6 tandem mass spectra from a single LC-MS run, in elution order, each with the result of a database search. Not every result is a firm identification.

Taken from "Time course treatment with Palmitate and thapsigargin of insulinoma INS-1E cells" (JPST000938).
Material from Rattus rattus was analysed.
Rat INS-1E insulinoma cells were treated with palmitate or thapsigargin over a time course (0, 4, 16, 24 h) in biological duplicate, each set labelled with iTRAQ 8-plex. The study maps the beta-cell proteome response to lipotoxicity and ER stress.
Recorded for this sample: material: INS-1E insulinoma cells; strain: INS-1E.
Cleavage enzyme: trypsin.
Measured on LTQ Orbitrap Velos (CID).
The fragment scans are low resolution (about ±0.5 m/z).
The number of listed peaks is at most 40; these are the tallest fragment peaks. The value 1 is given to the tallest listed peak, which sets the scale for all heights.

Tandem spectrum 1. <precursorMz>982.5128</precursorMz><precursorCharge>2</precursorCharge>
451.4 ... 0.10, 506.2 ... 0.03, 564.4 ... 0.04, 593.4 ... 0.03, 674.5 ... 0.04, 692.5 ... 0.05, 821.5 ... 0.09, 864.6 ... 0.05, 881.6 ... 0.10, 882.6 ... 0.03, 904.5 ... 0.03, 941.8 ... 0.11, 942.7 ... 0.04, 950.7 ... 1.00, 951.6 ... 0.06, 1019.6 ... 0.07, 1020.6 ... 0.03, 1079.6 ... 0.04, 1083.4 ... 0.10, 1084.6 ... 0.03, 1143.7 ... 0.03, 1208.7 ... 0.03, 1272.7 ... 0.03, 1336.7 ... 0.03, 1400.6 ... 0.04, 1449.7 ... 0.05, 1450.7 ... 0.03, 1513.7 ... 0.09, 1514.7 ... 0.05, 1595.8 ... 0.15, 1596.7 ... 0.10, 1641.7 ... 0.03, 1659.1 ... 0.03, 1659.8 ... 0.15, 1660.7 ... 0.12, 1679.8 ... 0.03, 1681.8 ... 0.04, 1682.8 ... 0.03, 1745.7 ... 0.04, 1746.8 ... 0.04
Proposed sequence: [iTRAQ8plex]-SNSVEM[Oxidation]DW[Dioxidation]VLK[iTRAQ8plex]
Probability: 0.90
Modified residues: an iTRAQ 8-plex tag on the N-terminus, oxidation on M6, dioxidation on W8 and an iTRAQ 8-plex tag on K11
Explained intensity: 60%
Ions assigned:
451.4 ... 0.10 y1, 506.2 ... 0.03 b2, 564.4 ... 0.04 y2, 593.4 ... 0.03 b3, 674.5 ... 0.04 b4-18, 692.5 ... 0.05 b4, 821.5 ... 0.09 b5, 864.6 ... 0.05 y4-17, 881.6 ... 0.10 y4, 882.6 ... 0.03 y4 isotope, 904.5 ... 0.03 ?, 941.8 ... 0.11 ?, 942.7 ... 0.04 ?, 950.7 ... 1.00 b6-18, 951.6 ... 0.06 ?, 1019.6 ... 0.07 ?, 1020.6 ... 0.03 ?, 1079.6 ... 0.04 ?, 1083.4 ... 0.10 b7, 1084.6 ... 0.03 b7 isotope, 1143.7 ... 0.03 y6, 1208.7 ... 0.03 ?, 1272.7 ... 0.03 y7, 1336.7 ... 0.03 ?, 1400.6 ... 0.04 b9, 1449.7 ... 0.05 ?, 1450.7 ... 0.03 ?, 1513.7 ... 0.09 b10, 1514.7 ... 0.05 b10 isotope, 1595.8 ... 0.15 ?, 1596.7 ... 0.10 ?, 1641.7 ... 0.03 ?, 1659.1 ... 0.03 ?, 1659.8 ... 0.15 ?, 1660.7 ... 0.12 ?, 1679.8 ... 0.03 ?, 1681.8 ... 0.04 ?, 1682.8 ... 0.03 ?, 1745.7 ... 0.04 ?, 1746.8 ... 0.04 ?

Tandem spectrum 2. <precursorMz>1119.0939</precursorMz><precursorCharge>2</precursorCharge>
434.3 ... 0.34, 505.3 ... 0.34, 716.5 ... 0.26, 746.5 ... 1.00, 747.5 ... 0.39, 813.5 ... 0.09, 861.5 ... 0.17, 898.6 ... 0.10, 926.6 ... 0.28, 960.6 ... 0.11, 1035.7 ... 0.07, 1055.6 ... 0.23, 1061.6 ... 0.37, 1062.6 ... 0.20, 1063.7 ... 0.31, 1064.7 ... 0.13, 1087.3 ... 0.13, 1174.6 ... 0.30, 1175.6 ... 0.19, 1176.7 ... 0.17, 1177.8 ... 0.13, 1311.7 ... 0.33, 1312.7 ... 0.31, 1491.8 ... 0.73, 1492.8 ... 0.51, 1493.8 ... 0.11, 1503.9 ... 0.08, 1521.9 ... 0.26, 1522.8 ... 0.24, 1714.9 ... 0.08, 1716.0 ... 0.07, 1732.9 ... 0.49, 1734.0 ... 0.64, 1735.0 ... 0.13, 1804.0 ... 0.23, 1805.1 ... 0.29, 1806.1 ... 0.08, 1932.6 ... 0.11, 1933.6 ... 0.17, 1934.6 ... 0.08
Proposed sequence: [iTRAQ8plex]-EAPNPIHLTVDTGLQN[Deamidated]GR
Probability: 0.80
Ions assigned:
434.3 ... 0.34 b1, 505.3 ... 0.34 b2, 716.5 ... 0.26 b4, 746.5 ... 1.00 y7, 747.5 ... 0.39 y7 isotope, 813.5 ... 0.09 b5, 861.5 ... 0.17 y8, 898.6 ... 0.10 a6, 926.6 ... 0.28 b6, 960.6 ... 0.11 y9, 1035.7 ... 0.07 a7, 1055.6 ... 0.23 ?, 1061.6 ... 0.37 y10, 1062.6 ... 0.20 y10 isotope, 1063.7 ... 0.31 b7, 1064.7 ... 0.13 b7 isotope, 1087.3 ... 0.13 ?, 1174.6 ... 0.30 y11, 1175.6 ... 0.19 y11 isotope, 1176.7 ... 0.17 b8, 1177.8 ... 0.13 b8 isotope, 1311.7 ... 0.33 y12, 1312.7 ... 0.31 y12 isotope, 1491.8 ... 0.73 b11, 1492.8 ... 0.51 b11 isotope, 1493.8 ... 0.11 ?, 1503.9 ... 0.08 y14-18, 1521.9 ... 0.26 y14, 1522.8 ... 0.24 y14 isotope, 1714.9 ... 0.08 y16-18, 1716.0 ... 0.07 ?, 1732.9 ... 0.49 y16, 1734.0 ... 0.64 y16 isotope, 1735.0 ... 0.13 ?, 1804.0 ... 0.23 y17, 1805.1 ... 0.29 y17 isotope, 1806.1 ... 0.08 ?, 1932.6 ... 0.11 ?, 1933.6 ... 0.17 ?, 1934.6 ... 0.08 ?

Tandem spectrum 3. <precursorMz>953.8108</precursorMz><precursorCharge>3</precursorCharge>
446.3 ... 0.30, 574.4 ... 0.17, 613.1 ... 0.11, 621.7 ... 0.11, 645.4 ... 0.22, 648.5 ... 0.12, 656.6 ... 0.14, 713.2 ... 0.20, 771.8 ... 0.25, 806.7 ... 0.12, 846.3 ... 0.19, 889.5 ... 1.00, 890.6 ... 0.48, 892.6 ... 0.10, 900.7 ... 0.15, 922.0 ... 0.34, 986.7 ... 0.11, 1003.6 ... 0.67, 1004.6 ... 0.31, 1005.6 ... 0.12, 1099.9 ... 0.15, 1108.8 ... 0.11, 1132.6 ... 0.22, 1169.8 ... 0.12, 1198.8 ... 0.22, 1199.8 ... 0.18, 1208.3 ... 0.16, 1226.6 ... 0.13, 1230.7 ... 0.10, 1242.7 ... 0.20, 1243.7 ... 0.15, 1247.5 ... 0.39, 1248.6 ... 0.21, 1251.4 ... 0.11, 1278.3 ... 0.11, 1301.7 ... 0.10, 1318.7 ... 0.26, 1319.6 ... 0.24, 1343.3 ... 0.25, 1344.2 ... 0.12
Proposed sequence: [iTRAQ8plex]-VSNSGGSM[Dioxidation]SVSLVADENPFAQSALR
Probability: 0.35
Ions assigned:
446.3 ... 0.30 y4, 574.4 ... 0.17 y5, 613.1 ... 0.11 ?, 621.7 ... 0.11 ?, 645.4 ... 0.22 y6, 648.5 ... 0.12 ?, 656.6 ... 0.14 ?, 713.2 ... 0.20 ?, 771.8 ... 0.25 b13^2, 806.7 ... 0.12 ?, 846.3 ... 0.19 ?, 889.5 ... 1.00 y8, 890.6 ... 0.48 y8 isotope, 892.6 ... 0.10 ?, 900.7 ... 0.15 ?, 922.0 ... 0.34 ?, 986.7 ... 0.11 ?, 1003.6 ... 0.67 y9, 1004.6 ... 0.31 y9 isotope, 1005.6 ... 0.12 ?, 1099.9 ... 0.15 ?, 1108.8 ... 0.11 ?, 1132.6 ... 0.22 y10, 1169.8 ... 0.12 ?, 1198.8 ... 0.22 b21-18^2, 1199.8 ... 0.18 ?, 1208.3 ... 0.16 ?, 1226.6 ... 0.13 ?, 1230.7 ... 0.10 y11-17, 1242.7 ... 0.20 b10, 1243.7 ... 0.15 b10 isotope, 1247.5 ... 0.39 y11, 1248.6 ... 0.21 y11 isotope, 1251.4 ... 0.11 b22^2, 1278.3 ... 0.11 ?, 1301.7 ... 0.10 a11 or y12-17, 1318.7 ... 0.26 y12, 1319.6 ... 0.24 y12 isotope, 1343.3 ... 0.25 b24^2, 1344.2 ... 0.12 ?

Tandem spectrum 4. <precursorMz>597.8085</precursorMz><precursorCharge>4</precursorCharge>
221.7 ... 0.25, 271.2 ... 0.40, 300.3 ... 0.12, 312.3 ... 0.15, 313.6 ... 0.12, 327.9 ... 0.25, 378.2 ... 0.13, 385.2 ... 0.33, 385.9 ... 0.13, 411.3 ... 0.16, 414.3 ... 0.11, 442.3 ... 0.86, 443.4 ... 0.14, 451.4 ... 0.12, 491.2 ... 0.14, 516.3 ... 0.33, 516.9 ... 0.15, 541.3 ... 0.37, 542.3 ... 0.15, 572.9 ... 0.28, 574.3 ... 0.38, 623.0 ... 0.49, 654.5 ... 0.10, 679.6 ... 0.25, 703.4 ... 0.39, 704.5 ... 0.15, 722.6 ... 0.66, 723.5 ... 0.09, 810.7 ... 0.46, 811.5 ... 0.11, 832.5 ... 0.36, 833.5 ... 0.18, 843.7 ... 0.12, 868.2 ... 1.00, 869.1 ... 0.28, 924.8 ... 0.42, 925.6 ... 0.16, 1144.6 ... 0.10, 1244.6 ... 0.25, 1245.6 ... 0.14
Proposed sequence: [iTRAQ8plex]-HVIN[Deamidated]FDLPSDIEEYVHR
Probability: 0.95
Modified residues: an iTRAQ 8-plex tag on the N-terminus and deamidation on N4
Explained intensity: 86%
Ions assigned:
221.7 ... 0.25 b1^2, 271.2 ... 0.40 b2^2, 300.3 ... 0.12 ?, 312.3 ... 0.15 y2, 313.6 ... 0.12 ?, 327.9 ... 0.25 b3^2, 378.2 ... 0.13 ?, 385.2 ... 0.33 b4^2, 385.9 ... 0.13 ?, 411.3 ... 0.16 y3, 414.3 ... 0.11 a1, 442.3 ... 0.86 b1, 443.4 ... 0.14 b1 isotope, 451.4 ... 0.12 ?, 491.2 ... 0.14 ?, 516.3 ... 0.33 b6^2, 516.9 ... 0.15 ?, 541.3 ... 0.37 b2, 542.3 ... 0.15 b2 isotope, 572.9 ... 0.28 b7^2, 574.3 ... 0.38 y4 or y9^2, 623.0 ... 0.49 y10^2, 654.5 ... 0.10 b3, 679.6 ... 0.25 y11^2, 703.4 ... 0.39 y5, 704.5 ... 0.15 y5 isotope, 722.6 ... 0.66 b10^2, 723.5 ... 0.09 ?, 810.7 ... 0.46 y13^2, 811.5 ... 0.11 ?, 832.5 ... 0.36 y6, 833.5 ... 0.18 y6 isotope, 843.7 ... 0.12 b12^2, 868.2 ... 1.00 y14^2, 869.1 ... 0.28 ?, 924.8 ... 0.42 y15^2, 925.6 ... 0.16 ?, 1144.6 ... 0.10 b7, 1244.6 ... 0.25 y10, 1245.6 ... 0.14 y10 isotope

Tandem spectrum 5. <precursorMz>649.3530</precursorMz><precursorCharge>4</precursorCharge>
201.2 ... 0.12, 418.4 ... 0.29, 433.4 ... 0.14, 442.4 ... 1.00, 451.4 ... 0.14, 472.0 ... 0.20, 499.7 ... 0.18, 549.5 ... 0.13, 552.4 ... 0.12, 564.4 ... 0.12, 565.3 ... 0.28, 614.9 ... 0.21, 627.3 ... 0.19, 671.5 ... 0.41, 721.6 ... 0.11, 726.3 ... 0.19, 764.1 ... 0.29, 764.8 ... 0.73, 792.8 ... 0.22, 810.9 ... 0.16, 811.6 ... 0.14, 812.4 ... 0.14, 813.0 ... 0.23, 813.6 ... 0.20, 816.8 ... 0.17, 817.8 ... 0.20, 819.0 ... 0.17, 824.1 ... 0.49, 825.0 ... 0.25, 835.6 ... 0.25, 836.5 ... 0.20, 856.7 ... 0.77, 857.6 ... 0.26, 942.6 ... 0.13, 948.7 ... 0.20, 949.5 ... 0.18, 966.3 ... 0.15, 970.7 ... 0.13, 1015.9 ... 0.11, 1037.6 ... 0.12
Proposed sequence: [iTRAQ8plex]-LFVGNLPADITEDEFK[iTRAQ8plex]R plus a sodium ion in place of a proton (+21.982 Da), site not determined
Probability: 0.90
Ions assigned:
201.2 ... 0.12 ?, 418.4 ... 0.29 b1, 433.4 ... 0.14 ?, 442.4 ... 1.00 y4^2, 451.4 ... 0.14 ?, 472.0 ... 0.20 ?, 499.7 ... 0.18 ?, 549.5 ... 0.13 ?, 552.4 ... 0.12 ?, 564.4 ... 0.12 y6^2, 565.3 ... 0.28 b2, 614.9 ... 0.21 y7^2, 627.3 ... 0.19 b9^2, 671.5 ... 0.41 y8^2, 721.6 ... 0.11 b4, 726.3 ... 0.19 ?, 764.1 ... 0.29 ?, 764.8 ... 0.73 ?, 792.8 ... 0.22 ?, 810.9 ... 0.16 ?, 811.6 ... 0.14 ?, 812.4 ... 0.14 ?, 813.0 ... 0.23 ?, 813.6 ... 0.20 ?, 816.8 ... 0.17 ?, 817.8 ... 0.20 ?, 819.0 ... 0.17 ?, 824.1 ... 0.49 y11^2, 825.0 ... 0.25 ?, 835.6 ... 0.25 b5, 836.5 ... 0.20 ?, 856.7 ... 0.77 b13^2, 857.6 ... 0.26 ?, 942.6 ... 0.13 ?, 948.7 ... 0.20 b6, 949.5 ... 0.18 ?, 966.3 ... 0.15 y14^2, 970.7 ... 0.13 ?, 1015.9 ... 0.11 y15^2, 1037.6 ... 0.12 ?

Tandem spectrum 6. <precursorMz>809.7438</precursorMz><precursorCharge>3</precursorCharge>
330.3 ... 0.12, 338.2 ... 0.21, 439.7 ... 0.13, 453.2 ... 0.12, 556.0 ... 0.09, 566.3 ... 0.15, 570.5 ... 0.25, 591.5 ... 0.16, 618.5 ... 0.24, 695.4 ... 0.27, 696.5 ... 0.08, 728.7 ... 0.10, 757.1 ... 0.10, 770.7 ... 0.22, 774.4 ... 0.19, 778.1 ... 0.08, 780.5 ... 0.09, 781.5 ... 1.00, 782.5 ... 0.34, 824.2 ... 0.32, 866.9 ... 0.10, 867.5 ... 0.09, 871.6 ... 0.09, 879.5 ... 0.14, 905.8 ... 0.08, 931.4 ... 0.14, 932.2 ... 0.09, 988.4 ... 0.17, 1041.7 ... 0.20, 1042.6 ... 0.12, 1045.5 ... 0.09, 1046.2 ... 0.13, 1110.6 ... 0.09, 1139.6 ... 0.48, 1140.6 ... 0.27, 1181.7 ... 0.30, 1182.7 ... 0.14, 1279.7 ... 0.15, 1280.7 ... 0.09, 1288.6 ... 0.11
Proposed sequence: none found